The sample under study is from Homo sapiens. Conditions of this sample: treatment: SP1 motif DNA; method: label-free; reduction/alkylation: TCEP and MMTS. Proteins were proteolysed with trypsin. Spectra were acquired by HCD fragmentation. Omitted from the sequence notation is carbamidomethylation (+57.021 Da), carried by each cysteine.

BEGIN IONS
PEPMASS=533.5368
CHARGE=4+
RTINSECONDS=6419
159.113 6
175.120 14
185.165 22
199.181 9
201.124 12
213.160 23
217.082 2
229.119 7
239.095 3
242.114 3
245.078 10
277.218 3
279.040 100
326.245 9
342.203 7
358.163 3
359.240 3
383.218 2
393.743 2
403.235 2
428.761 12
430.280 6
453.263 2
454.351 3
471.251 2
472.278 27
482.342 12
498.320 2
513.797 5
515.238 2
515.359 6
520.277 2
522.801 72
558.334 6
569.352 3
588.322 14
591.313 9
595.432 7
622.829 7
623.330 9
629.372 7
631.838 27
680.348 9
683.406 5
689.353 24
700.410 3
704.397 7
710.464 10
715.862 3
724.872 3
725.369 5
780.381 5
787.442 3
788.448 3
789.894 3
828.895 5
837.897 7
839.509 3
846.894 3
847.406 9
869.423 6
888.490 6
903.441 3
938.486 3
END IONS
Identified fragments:
y1 175.120
y8²⁺ 428.761
y9²⁺ 472.278
y10²⁺ 522.801
y11²⁺ 588.322
y12²⁺ 631.838
y13²⁺ 689.353
y14²⁺ 724.872
y17²⁺ 903.441
b2 213.160
b3 326.245
b6 683.406
y4-NH3 498.320
y5-NH3 569.352
y10-H2O²⁺ 513.797
y12-H2O²⁺ 622.829
y12-NH3²⁺ 623.330
y13-H2O²⁺ 680.348
y14-H2O²⁺ 715.862
y15-H2O²⁺ 780.381
y16-H2O²⁺ 837.897
b9-H2O 938.486
a2 185.165
internal-LD-CO 201.124
internal-DE-CO 217.082
internal-LD 229.119
internal-DE 245.078
internal-ILD 342.203
internal-LDE 358.163
internal-ILDE 471.251
y14²⁺+i 725.369
Call: IVILDEADSMTSAAQAALRR
Estimated confidence: 0.99
Mods: none | Monoisotopic mass: 2130.1103 Da | Explained intensity: 58% | Protein: Replication factor C subunit 4 (RFC4, P35249) | Taxon: Homo sapiens | Neutral mass: 2130.118 Da | Residues the ladder does not order: I1-V2, L4-E6, A13-R19